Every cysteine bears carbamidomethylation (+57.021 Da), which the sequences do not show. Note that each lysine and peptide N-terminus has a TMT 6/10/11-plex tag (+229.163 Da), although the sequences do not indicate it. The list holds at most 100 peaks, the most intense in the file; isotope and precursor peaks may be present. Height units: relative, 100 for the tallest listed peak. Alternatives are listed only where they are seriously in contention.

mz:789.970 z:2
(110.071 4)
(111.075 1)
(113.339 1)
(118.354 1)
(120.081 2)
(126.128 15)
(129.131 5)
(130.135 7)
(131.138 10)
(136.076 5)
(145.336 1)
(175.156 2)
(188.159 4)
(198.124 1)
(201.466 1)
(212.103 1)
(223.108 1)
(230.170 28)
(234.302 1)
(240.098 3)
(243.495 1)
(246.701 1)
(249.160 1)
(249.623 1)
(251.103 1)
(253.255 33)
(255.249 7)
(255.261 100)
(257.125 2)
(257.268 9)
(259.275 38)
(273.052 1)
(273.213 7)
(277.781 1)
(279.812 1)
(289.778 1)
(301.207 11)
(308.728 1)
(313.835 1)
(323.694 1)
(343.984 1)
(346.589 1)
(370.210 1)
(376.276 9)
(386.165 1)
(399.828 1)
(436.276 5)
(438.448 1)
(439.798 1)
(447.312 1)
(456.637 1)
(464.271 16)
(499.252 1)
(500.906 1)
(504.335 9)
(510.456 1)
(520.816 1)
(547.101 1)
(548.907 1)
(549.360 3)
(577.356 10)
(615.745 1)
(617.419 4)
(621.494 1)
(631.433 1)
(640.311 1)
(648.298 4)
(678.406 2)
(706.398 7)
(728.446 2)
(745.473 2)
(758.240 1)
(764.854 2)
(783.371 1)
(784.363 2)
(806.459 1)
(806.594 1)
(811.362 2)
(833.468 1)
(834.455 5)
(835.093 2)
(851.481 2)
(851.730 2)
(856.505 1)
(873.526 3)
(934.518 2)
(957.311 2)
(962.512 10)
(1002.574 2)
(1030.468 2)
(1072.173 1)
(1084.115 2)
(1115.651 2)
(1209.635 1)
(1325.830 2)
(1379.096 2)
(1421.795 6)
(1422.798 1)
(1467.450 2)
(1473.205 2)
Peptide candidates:
#1 AYIEQQIQK, 99%
PTMs: only the fixed ones
Chemical formula: C66[13C]8H121N15[15N]2O20
Calculated monoisotopic mass: 1577.9183 Da
Matched intensity: 39%
Cleavages seen: 8 of 8
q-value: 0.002
Measured neutral mass: 1577.925 Da
What each peak is:
230.17 tag ion
464.27 b(2)
126.13 reporter
301.21 b(1)
577.36 b(3)
962.51 b(6)
131.14 reporter
376.28 y(1)
504.34 y(2)
273.21 a(1)
706.40 b(4)
130.14 reporter
834.46 b(5)
129.13 reporter
436.28 a(2)
136.08 imm. Y
617.42 y(3)
549.36 a(3)
934.52 a(6)
1115.65 y(7)
1002.57 y(6)
745.47 y(4)
678.41 a(4)
728.45 y(4)-NH3
856.51 y(5)-NH3
806.46 a(5)
386.17 internal EQQ
370.21 internal QQI
499.25 internal IEQQ

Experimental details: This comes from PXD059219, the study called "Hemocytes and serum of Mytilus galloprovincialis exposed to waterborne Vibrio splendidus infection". Source species: Mytilus galloprovincialis. Protease for the digest: trypsin. Instrument = LTQ Orbitrap Elite.